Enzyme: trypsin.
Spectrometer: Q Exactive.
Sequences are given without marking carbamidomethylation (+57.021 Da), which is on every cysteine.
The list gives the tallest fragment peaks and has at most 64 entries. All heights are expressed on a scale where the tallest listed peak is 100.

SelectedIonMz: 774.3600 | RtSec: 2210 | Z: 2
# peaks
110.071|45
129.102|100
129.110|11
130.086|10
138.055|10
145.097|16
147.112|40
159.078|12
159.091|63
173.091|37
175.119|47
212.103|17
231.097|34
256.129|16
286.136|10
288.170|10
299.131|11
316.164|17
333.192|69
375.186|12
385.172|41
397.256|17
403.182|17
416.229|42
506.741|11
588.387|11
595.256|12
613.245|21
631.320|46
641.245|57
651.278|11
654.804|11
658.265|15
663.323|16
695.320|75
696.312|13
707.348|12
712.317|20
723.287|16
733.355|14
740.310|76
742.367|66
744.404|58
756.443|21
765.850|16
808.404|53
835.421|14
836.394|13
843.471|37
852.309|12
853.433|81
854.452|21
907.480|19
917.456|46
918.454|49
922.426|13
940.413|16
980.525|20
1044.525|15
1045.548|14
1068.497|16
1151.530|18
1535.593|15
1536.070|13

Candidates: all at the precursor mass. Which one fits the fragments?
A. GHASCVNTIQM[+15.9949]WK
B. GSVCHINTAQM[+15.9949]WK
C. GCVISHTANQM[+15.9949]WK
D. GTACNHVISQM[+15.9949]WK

Answer: D

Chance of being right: 0.99
Peaks accounted for:
y1: 147.112
y2: 333.192
y5: 695.320
y6: 808.404
y7: 907.480
y8: 1044.525
b2: 159.078
b6: 641.245
b7: 740.310
b9: 940.413
b10: 1068.497
y1-18: 129.102
y1-17: 130.086
y2-17: 316.164
y3-64: 416.229
y5-64: 631.320
y6-64: 744.404
y7-64: 843.471
y8-64: 980.525
b3-18: 212.103
b7-17: 723.287
b9-18: 922.426
b11-64: 1151.530
a7: 712.317
prec-17^2: 765.850
H immonium: 110.071
W immonium: 159.091